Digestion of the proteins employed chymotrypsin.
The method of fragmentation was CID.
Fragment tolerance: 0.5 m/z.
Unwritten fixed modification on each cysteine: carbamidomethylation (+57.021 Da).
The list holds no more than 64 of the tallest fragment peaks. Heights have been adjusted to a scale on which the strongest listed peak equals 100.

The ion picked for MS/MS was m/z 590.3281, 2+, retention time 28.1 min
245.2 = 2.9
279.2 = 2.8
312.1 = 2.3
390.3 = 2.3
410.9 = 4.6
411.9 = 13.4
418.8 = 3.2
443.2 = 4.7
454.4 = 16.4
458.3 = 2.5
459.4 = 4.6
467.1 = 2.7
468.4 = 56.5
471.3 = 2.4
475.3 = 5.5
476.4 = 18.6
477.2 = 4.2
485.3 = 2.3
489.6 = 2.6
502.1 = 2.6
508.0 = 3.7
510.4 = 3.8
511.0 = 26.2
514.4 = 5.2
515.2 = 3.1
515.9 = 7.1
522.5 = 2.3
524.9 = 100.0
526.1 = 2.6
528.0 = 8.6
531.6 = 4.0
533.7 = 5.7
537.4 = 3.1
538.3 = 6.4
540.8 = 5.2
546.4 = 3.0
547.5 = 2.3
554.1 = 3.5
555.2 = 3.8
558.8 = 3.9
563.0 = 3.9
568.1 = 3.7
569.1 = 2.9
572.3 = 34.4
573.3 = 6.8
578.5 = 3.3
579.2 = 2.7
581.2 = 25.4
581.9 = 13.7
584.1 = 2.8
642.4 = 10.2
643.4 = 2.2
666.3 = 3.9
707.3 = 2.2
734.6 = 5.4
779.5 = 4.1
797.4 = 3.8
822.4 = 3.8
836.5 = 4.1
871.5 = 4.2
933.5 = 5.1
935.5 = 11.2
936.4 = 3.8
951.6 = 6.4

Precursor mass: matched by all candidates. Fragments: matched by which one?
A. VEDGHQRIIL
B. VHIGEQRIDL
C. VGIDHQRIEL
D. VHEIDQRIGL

A, sequence VEDGHQRIIL. Matched b and y ions: 17 for A, 6 for B, 3 for C and 3 for D.

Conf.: 99%
Identified fragments: 524.9 -> b9^2; 468.4 -> b8^2; 581.2 -> p-H2O^2; 476.4 -> y8^2; 411.9 -> b7^2; 935.5 -> b8; 642.4 -> y5; 951.6 -> y8; 538.3 -> b5; 514.4 -> y4; 933.5 -> y8-H2O; 836.5 -> y7; 779.5 -> y6; 666.3 -> b6; 822.4 -> b7; 936.4 -> b8 isotope; 245.2 -> y2; 643.4 -> y5 isotope